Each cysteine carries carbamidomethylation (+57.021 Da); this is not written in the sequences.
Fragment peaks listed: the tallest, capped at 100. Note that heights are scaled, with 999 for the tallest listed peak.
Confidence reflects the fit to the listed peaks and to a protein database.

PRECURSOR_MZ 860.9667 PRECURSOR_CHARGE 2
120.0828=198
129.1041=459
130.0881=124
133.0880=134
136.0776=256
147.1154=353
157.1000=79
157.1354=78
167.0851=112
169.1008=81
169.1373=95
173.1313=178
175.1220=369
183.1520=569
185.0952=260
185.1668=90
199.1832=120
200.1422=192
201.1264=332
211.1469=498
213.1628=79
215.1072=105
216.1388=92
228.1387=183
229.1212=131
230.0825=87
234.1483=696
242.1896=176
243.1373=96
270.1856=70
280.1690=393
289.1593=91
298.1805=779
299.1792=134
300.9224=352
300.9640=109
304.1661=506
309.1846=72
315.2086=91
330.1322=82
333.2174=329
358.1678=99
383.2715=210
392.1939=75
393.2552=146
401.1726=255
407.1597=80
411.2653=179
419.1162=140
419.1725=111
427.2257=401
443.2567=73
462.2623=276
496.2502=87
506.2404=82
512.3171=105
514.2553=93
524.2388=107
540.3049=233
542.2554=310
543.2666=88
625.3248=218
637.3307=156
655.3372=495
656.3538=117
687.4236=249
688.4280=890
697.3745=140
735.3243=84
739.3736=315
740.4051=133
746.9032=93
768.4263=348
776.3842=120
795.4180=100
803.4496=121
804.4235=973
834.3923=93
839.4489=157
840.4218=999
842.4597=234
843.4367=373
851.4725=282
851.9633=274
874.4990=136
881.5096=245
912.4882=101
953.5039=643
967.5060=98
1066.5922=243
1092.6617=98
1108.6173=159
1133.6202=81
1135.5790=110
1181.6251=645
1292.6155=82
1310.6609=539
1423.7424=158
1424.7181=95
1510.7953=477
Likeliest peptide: LPSLEDLITNYEVSK
Confidence: 0.99
Modifications: none | Molecular formula: C77H125N17O27 | Calculated mass: 1719.8931 Da | Backbone bonds with an ion: 14 of 14 | Protein's organism: Brochothrix thermosphacta | Precursor neutral mass: 1719.919 Da
Ions assigned:
| m/z | ion |
|---|---|
| 129.10 | y(1)-H2O |
| 130.09 | y(1)-NH3 |
| 136.08 | Imm-Y |
| 147.12 | y(1) |
| 157.10 | int. PS-CO |
| 167.09 | int. PS-H2O |
| 173.13 | int. SL-CO |
| 183.15 | a(2) |
| 185.10 | int. PS |
| 201.13 | int. SL |
| 211.15 | b(2) |
| 216.14 | y(2)-H2O |
| 229.12 | int. DL |
| 234.15 | y(2) |
| 243.14 | int. LE |
| 270.19 | a(3) |
| 280.17 | b(3)-H2O |
| 298.18 | b(3) |
| 315.21 | y(3)-H2O |
| 333.22 | y(3) |
| 358.17 | int. LED |
| 383.27 | a(4) |
| 393.26 | b(4)-H2O |
| 407.16 | int. NYE |
| 411.27 | b(4) |
| 427.23 | int. PSLE |
| 443.26 | int. DLIT |
| 462.26 | y(4) |
| 512.32 | a(5) |
| 540.30 | b(5) |
| 542.26 | int. PSLED |
| 625.32 | y(5) |
| 637.33 | b(6)-H2O |
| 655.34 | b(6) |
| 739.37 | y(6) |
| 768.43 | b(7) |
| 795.42 | y(14)-H2O(2+) |
| 804.42 | y(14)(2+) |
| 840.42 | y(7) |
| 851.96 | prec-H2O(2+) |
| 881.51 | b(8) |
| 953.50 | y(8) |
| 1066.59 | y(9) |
| 1181.63 | y(10) |
| 1310.66 | y(11) |
| 1423.74 | y(12) |
| 1510.80 | y(13) |

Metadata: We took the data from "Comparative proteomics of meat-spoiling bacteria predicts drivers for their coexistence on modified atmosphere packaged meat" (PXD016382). Sample details: material: bacterial cells; medium: meat simulation medium; time: exponential growth phase. Protease used: trypsin. The mass spectrometer used was Q Exactive HF-X, with HCD as the fragmentation method.